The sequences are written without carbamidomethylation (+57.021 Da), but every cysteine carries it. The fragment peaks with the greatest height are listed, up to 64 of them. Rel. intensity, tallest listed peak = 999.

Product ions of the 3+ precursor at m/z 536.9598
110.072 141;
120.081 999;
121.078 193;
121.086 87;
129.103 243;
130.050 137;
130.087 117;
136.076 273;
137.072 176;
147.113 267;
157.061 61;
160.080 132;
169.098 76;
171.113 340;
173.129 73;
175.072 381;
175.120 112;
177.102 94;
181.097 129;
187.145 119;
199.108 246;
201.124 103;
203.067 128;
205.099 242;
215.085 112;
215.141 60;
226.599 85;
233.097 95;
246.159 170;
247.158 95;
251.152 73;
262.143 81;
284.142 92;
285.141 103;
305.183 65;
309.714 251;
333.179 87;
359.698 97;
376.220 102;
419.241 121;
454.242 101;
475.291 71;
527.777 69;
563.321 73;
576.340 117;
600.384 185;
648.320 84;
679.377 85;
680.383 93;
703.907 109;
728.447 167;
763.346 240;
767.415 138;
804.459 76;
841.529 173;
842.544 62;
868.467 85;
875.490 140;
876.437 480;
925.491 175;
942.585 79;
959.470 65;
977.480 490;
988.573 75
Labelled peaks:
147.11 → y1
305.18 → y3
376.22 → y4
475.29 → y5
576.34 → y6
804.46 → y8
875.49 → y9
988.57 → y10
563.32 → y11++
703.91 → y14++
203.07 → b2
129.10 → y1-H2O
130.09 → y1-NH3
201.12 → y2-NH3
175.07 → a2
110.07 → Imm-H
Rank 1: DSPALHIADLTVASAK
Est. probability: 99%
Next best: -
Modified residues: none; Chemical formula: C70H117N19O24; Monoisotopic mass: 1607.8519 Da; Mass error: +3.5 ppm; Matched intensity: 22%; Cleavages seen: 10 of 15; Precursor neutral mass: 1607.858 Da; Order taken from the database: D1-S2, P3-L5, D9-L10, S14-A15

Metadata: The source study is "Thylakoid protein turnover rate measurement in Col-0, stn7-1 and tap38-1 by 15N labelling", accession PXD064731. The sample was prepared from Arabidopsis thaliana. The sample: strain: Col-0; genotype: wild type; treatment: 15N metabolic labelling. The protein sample was treated with trypsin for digestion. How were the spectra acquired? On Orbitrap Exploris 240, using HCD.